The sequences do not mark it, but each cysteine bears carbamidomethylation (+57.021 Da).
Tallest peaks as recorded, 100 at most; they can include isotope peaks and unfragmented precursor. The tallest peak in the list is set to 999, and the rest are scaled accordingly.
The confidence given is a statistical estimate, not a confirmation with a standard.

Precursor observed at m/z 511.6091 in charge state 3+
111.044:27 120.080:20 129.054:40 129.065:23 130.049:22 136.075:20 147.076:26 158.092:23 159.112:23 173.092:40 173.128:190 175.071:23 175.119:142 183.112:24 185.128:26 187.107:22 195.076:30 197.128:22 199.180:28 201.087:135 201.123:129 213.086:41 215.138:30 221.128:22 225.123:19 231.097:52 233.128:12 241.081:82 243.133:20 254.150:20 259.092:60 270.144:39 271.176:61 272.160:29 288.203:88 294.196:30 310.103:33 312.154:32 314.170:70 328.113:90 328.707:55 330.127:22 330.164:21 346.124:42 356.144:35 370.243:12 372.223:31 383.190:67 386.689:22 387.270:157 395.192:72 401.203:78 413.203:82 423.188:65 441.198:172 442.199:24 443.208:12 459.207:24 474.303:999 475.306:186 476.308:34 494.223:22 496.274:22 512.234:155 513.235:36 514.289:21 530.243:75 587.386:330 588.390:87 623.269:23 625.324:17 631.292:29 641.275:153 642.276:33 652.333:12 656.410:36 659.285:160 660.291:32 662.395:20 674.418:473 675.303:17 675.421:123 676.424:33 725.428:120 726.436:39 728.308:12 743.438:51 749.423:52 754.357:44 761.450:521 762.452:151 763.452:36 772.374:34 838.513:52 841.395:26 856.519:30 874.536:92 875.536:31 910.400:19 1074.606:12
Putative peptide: EESLAELSSLSVLR
Assignment confidence: confident
Alternative assignments: none in contention
Mods: none
Formula: C65H113N17O25
Error: -2.5 ppm
Intensity explained: 81%
Precursor neutral mass: 1531.805 Da
Assigned peaks: 175.119 (y1), 288.203 (y2), 387.270 (y3), 474.303 (y4), 587.386 (y5), 294.196 (y5²⁺), 674.418 (y6), 761.450 (y7), 874.536 (y8), 1074.606 (y10), 259.092 (b2), 346.124 (b3), 459.207 (b4), 530.243 (b5), 659.285 (b6), 772.374 (b7), 158.092 (y1-NH3), 271.176 (y2-NH3), 370.243 (y3-NH3), 656.410 (y6-H2O), 328.707 (y6-H2O²⁺), 743.438 (y7-H2O), 372.223 (y7-H2O²⁺), 856.519 (y8-H2O), 241.081 (b2-H2O), 328.113 (b3-H2O), 441.198 (b4-H2O), 641.275 (b6-H2O), 754.357 (b7-H2O), 841.395 (b8-H2O), 231.097 (a2), 631.292 (a6), 147.076 (internal SS-CO), 159.112 (internal SV-CO), 173.092 (internal AE-CO), 173.128 (internal SL-CO), 175.071 (internal SS), 183.112 (internal SL-H2O), 185.128 (internal LA), 187.107 (internal SV), 201.087 (internal AE), 201.123 (internal SL), 215.138 (internal EL-CO), 225.123 (internal EL-H2O), 243.133 (internal EL), 254.150 (internal SLA-H2O), 272.160 (internal SLA), 312.154 (internal ESL-H2O), 314.170 (internal LAE), 330.164 (internal ESL), 401.203 (internal ESLA), 442.199 (b4-H2O iso1), 475.306 (y4 iso1), 476.308 (y4 iso2), 588.390 (y5 iso1), 642.276 (b6-H2O iso1), 660.291 (b6 iso1), 675.421 (y6 iso1), 676.424 (y6 iso2), 762.452 (y7 iso1), 763.452 (y7 iso2), 875.536 (y8 iso1)

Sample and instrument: The sample derives from Homo sapiens. How were the ions fragmented? By HCD.